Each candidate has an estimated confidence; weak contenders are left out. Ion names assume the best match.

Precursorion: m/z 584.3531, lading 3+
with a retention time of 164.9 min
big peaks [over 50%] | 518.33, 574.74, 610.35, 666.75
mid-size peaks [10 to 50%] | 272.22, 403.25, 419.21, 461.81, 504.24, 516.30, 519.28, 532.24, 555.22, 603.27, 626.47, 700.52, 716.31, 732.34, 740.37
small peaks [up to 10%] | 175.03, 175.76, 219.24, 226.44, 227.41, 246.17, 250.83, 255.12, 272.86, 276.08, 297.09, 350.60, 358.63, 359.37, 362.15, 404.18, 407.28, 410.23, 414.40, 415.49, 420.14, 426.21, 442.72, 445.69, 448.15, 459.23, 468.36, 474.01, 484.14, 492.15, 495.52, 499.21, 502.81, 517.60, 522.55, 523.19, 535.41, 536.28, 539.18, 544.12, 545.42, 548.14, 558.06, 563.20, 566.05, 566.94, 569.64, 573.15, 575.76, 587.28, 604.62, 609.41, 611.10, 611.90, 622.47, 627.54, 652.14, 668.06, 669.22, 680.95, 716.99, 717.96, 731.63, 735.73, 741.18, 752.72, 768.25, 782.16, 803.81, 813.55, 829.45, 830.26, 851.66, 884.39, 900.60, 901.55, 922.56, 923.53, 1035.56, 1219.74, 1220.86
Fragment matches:
* 272.22 = y2+
* 419.21 = y3+
* 532.24 = y4+
* 603.27 = y5+
* 716.31 = y6+
* 829.45 = y7+
* 563.20 = y10++
* 626.47 = b4+
* 922.56 = b7+
* 461.81 = b7++
* 1035.56 = b8+
* 518.33 = b8++
* 574.74 = b9++
* 1219.74 = b10+
* 610.35 = b10++
* 666.75 = b11++
* 740.37 = b12++
* 566.05 = b9-H2O++
* 420.14 = y3+ isotope
* 627.54 = b4+ isotope
* 830.26 = y7+ isotope
* 923.53 = b7+ isotope
Matches:
1. [+229.1629]-PLSVPQAIIALM[+15.9949]PR | 0.99
Modifications: a TMT 6/10/11-plex tag on the N-terminus and oxidation on M12; Chemical formula: C77[13C]4H140N19[15N]O20S; Calculated monoisotopic mass: 1750.0378 Da; Precursor error: -0.2 ppm; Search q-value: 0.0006; Taxon: Paratrimastix pyriformis; Measured neutral mass: 1750.037 Da; Stretches of unproven order: P1-V4, P5-A7, P13-R14

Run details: The biological source of the sample is Paratrimastix pyriformis. Experimental condition: material: cells; tmt channels: differential centrifugation subcellular fractions (LOPIT). The proteins had been digested by trypsin. Instrument = Orbitrap Fusion; fragmentation = CID. Fragment masses are of low resolution, good to about 0.5 m/z.